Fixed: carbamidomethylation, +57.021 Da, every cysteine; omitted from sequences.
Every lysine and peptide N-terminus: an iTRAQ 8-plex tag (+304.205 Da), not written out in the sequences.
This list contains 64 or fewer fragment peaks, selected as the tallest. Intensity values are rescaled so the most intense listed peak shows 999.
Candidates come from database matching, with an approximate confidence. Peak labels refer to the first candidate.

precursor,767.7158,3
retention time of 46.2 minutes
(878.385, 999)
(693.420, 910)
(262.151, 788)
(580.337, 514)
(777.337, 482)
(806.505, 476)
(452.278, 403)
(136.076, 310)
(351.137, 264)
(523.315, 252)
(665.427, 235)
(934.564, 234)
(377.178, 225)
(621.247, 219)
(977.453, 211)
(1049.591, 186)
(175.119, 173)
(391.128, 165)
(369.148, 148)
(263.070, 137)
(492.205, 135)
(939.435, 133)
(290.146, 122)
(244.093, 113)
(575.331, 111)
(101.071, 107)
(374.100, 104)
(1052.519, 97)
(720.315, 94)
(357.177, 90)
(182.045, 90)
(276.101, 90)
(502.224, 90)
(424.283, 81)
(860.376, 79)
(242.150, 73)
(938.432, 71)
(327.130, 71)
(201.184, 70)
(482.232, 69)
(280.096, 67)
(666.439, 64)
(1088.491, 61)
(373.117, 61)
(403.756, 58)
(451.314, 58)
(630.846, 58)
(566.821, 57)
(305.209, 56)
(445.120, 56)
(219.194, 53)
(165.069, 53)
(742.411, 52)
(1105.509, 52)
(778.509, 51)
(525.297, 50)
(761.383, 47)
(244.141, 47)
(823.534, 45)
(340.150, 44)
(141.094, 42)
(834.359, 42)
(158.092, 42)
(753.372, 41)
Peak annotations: 175.119 [y1 +R] | 262.151 [y2 +S] | 377.178 [y3 +D] | 492.205 [y4 +D] | 621.247 [y5 +E] | 720.315 [y6 +V] | 777.337 [y7 +G] | 878.385 [y8 +T] | 977.453 [y9 +V] | 1105.509 [y10 +Q] | 452.278 [b1 +F] | 523.315 [b2 +A] | 580.337 [b3 +G] | 693.420 [b4 +L] | 806.505 [b5 +L] | 934.564 [b6 +Q] | 1049.591 [b7 +D] | 158.092 [y1-NH3] | 244.141 [y2-H2O] | 860.376 [y8-H2O] | 1088.491 [y10-NH3] | 424.283 [a1] | 665.427 [a4] | 778.509 [a5] | 242.150 [internal LQ] | 244.093 [internal QD] | 263.070 [internal DM(ox)] | 276.101 [internal M(ox)Q] | 357.177 [internal LQD] | 391.128 [internal QDM(ox)] | 101.071 [imm. Q] | 305.209 [cleaved tag] | 666.439 [a4+i]
Top hit: FAGLLQDM(ox)QVTGVEDDSR
Probability: 0.99
Other contenders: none
Monoisotopic mass: 2300.1261 Da
Error: -0.2 ppm
Intensity explained: 75%
Bonds covered: 17 of 17
Protein match: C-type lectin domain containing 16A (Clec16a, A0A8I5ZW56)
Location: 761-778
Measured neutral mass: 2300.126 Da
Order taken from the database: none

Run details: The sample comes from Rattus rattus. The proteins were cleaved with trypsin. Fragmentation by HCD; spectra measured on LTQ Orbitrap Velos.